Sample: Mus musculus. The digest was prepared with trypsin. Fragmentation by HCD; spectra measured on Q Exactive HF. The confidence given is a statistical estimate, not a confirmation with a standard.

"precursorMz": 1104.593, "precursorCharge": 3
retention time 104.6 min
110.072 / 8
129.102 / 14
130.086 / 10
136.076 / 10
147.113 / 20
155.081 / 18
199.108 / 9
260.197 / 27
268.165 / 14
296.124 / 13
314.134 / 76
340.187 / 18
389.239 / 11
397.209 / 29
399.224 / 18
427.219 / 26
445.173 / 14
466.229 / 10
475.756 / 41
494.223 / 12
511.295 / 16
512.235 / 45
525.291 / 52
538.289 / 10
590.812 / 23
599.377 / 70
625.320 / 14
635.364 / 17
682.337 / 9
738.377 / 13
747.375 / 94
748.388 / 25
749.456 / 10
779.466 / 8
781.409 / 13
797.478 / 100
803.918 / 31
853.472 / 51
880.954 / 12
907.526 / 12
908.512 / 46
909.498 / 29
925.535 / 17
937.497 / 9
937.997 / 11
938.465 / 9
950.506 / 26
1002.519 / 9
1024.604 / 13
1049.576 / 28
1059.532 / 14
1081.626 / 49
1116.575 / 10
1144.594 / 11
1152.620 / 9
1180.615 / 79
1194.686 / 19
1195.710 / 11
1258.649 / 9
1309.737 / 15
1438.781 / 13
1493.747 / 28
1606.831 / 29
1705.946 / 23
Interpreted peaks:
ion	m/z
y1	147.113
y2	260.197
y3	389.239
y5	599.377
y7	797.478
y8	925.535
y9	1024.604
y10	1081.626
y12	1309.737
y13	1438.781
y16	1705.946
y16^2	853.472
b5	635.364
b8	950.506
b8^2	475.756
b9	1049.576
b9^2	525.291
b10	1180.615
b10^2	590.812
b13	1493.747
b13^2	747.375
b14	1606.831
b14^2	803.918
b16^2	880.954
b17^2	937.497
b19^2	1059.532
b21^2	1144.594
y1-18	129.102
y1-17	130.086
y7-18	779.466
y8-18	907.526
y8-17	908.512
b13-18^2	738.377
a10	1152.620
internal PG	155.081
internal PT	199.108
internal LPG	268.165
internal PTD-18	296.124
internal PTD	314.134
internal PLE	340.187
internal PGLE	397.209
internal PTDL	427.219
internal MPTD	445.173
internal PGLED	512.235
internal PTPLE	538.289
internal PGLEDL	625.320
imm(H)	110.072
b17^2 M+1	937.997
Top hit: VERIHISDVMPTDLPGLEDLGVQPTPLELK, 99%
Molecular formula: C147H243N37O47S; Monoisotopic mass: 3310.7483 Da; Explained intensity: 86%; Bond coverage: 18 of 29; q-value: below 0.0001; Residues whose order the peaks leave open: V1-H5, I6-D8, P11-D13, P15-G16, P24-T25, P26-L27